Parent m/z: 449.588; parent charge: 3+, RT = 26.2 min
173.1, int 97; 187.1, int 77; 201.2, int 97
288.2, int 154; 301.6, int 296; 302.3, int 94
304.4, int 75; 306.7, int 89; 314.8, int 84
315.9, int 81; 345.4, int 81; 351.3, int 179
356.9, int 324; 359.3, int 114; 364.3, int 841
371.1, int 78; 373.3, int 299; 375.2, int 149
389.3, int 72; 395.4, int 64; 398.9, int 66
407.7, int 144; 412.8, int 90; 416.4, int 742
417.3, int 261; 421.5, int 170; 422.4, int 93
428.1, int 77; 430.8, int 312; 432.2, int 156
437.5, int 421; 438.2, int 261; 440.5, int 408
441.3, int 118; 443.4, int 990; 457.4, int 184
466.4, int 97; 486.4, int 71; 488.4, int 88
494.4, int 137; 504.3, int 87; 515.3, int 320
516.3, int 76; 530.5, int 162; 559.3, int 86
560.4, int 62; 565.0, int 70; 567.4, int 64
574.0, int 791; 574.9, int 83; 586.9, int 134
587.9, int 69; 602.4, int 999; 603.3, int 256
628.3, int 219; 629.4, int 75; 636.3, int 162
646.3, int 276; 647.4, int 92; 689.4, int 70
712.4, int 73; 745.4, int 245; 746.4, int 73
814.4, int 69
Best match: RVTDSSVSVQLR
Reliability: secure
Explained intensity: 50% | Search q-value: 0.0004 | Peptide ends: one end was not made by the enzyme
Explained peaks: 288.2 is y2 | 301.6 is y5^2 | 314.8 is b6-H2O^2 | 351.3 is y6^2 | 364.3 is b7-H2O^2 | 373.3 is b7^2 | 407.7 is b8-H2O^2 | 416.4 is y3 or b8^2 | 438.2 is y8^2 | 457.4 is b9-H2O^2 | 466.4 is b9^2 | 515.3 is y4 | 516.3 is y4 13C | 530.5 is b10^2 | 559.3 is b5 | 586.9 is b11^2 or y11-H2O^2 | 602.4 is y5 | 603.3 is y5 13C | 628.3 is b6-H2O | 629.4 is b6-H2O 13C | 646.3 is b6 | 647.4 is b6 13C | 745.4 is b7 | 746.4 is b7 13C | 814.4 is b8-H2O

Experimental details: The sample: run type: standard; material: synthetic tryptic peptide pool. Tandem mass spectra were obtained on Orbitrap Fusion ETD by means of CID fragmentation. Fragment masses are of low resolution, good to about 0.5 m/z. The sample consists of synthetic peptides.